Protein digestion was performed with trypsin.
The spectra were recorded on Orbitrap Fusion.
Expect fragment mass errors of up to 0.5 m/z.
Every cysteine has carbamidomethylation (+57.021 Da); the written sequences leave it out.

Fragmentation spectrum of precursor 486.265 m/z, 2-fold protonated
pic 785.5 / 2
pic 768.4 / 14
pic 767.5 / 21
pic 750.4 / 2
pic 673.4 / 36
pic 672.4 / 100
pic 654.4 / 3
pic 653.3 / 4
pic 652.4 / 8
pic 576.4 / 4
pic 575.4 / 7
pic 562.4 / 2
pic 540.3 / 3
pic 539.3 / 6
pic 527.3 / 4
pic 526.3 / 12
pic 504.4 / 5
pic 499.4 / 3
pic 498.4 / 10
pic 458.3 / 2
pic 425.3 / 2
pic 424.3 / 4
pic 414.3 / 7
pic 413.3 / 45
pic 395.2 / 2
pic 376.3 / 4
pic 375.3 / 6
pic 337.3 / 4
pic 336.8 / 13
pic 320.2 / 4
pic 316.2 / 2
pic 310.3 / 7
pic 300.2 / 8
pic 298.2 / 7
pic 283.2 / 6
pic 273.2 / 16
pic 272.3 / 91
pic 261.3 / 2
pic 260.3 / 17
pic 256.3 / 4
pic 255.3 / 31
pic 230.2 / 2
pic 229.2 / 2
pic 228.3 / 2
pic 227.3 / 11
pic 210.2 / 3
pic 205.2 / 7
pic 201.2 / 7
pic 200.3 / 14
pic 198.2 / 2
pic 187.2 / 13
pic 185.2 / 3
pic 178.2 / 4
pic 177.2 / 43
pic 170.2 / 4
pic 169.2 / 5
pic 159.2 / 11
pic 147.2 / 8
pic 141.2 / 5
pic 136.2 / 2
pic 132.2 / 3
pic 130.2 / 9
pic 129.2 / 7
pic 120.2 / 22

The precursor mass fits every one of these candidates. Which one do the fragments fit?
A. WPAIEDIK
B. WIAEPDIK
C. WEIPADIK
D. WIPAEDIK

Answer D: WIPAEDIK. Matching b and y ions: 5 for A, 7 for B, 7 for C and 9 for D.

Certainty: 0.99
Marked peaks:
672.4 → y6+
272.3 → a2+
673.4 → y6+ iso1
767.5 → y7-H2O+
260.3 → y2+
336.8 → y6++
130.2 → y1-NH3+
300.2 → b2+
147.2 → y1+
575.4 → y5+
129.2 → y1-H2O+
375.3 → y3+
504.4 → y4+
576.4 → y5+ iso1
785.5 → y7+